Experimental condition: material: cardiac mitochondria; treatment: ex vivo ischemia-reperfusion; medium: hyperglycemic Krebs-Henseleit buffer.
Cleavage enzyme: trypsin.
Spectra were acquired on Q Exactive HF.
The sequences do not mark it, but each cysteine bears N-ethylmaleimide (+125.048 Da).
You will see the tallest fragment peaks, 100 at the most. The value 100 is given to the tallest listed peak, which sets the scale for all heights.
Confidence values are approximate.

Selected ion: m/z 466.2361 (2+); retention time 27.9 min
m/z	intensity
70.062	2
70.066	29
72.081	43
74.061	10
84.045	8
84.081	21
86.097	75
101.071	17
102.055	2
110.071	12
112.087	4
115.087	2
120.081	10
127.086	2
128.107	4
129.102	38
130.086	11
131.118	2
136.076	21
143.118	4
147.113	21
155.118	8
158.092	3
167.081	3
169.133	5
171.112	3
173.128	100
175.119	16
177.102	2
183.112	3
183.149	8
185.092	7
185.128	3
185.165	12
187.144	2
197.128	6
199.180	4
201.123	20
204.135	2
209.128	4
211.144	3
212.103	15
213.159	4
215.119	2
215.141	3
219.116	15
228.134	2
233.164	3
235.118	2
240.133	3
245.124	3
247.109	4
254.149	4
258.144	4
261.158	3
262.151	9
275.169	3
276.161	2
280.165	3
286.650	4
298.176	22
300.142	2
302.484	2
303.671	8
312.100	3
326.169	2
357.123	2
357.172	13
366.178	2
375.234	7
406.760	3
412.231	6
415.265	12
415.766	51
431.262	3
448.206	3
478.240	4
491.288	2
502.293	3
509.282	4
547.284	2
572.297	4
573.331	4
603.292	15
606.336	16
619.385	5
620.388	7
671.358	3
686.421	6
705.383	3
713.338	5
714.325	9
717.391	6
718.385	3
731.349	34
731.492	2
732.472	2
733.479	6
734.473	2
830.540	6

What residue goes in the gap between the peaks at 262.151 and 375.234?
It works out to 113.083, which fits leucine or isoleucine (L/I) (residue mass 113.084).

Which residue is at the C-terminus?
Arginine, R.

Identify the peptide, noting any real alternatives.
TVQCLSR (very strong)

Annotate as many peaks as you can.
72.081 immonium V, 74.061 a1, 84.045 immonium Q-NH3, 86.097 immonium L/I, 101.071 immonium Q, 112.087 immonium R-NH3, 158.092 y1-NH3, 173.128 a2, 175.119 y1, 183.112 b2-H2O, 201.123 b2, 245.124 y2-NH3, 262.151 y2, 357.172 y5-H2O++, 366.178 y5++, 375.234 y3, 603.292 y4, 713.338 y5-H2O, 714.325 y5-NH3, 731.349 y5

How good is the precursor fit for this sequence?
The computed m/z is 466.2369; the error is therefore -1.8 ppm.